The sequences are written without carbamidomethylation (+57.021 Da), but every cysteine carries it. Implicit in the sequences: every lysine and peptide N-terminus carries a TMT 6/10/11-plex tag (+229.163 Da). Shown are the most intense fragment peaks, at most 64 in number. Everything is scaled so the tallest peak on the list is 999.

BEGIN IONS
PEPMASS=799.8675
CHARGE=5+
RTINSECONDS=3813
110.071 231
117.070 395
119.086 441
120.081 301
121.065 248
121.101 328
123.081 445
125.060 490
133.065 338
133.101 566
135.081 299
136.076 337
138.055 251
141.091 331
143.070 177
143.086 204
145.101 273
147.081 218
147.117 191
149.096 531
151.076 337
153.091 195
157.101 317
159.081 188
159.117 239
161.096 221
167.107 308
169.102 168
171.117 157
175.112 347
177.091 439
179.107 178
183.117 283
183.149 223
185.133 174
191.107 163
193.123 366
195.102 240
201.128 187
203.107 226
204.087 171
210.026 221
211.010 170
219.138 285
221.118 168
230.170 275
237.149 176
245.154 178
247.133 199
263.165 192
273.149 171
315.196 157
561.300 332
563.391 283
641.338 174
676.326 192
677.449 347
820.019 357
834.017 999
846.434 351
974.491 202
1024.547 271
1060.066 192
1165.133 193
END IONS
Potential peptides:
  GIVVGIKLDQGGAPLAGTNKETTIQGLDGLSER (prob. 90%)
Modified residues: only the fixed ones
Calculated mass: 3994.2671 Da
Explained intensity: 20%
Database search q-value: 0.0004
Source protein: Fructose-bisphosphate aldolase B (Aldob, Q91Y97)
Species: Mus musculus
Measured neutral mass: 3994.301 Da
Annotation:
561.300,y5+
676.326,y6+
846.434,y8+
974.491,y9+
1024.547,y17++
1060.066,y18++
1165.133,y20++
563.391,b7++
677.449,b9++
834.017,b13++
230.170,intact tag

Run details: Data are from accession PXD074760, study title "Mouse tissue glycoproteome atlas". Species: Mus musculus. This study builds a tissue-resolved N-glycoproteome and proteome atlas of adult male and female C57BL/6N mice across 19 tissues to find sex-linked glycosylation differences. For each tissue, digests from five male and five female mice plus a pooled reference were TMT11plex-labelled, then analysed as HILIC-enriched glycopeptide and unenriched peptide fractions. Sample conditions: strain: C57BL/6N; material: small intestine; extract: glycopeptide enriched (ZIC-HILIC); sex: 5 male and 5 female mice plus pooled reference in one TMT set. Proteolysis: trypsin. Run on Orbitrap Exploris 240, fragmented with HCD.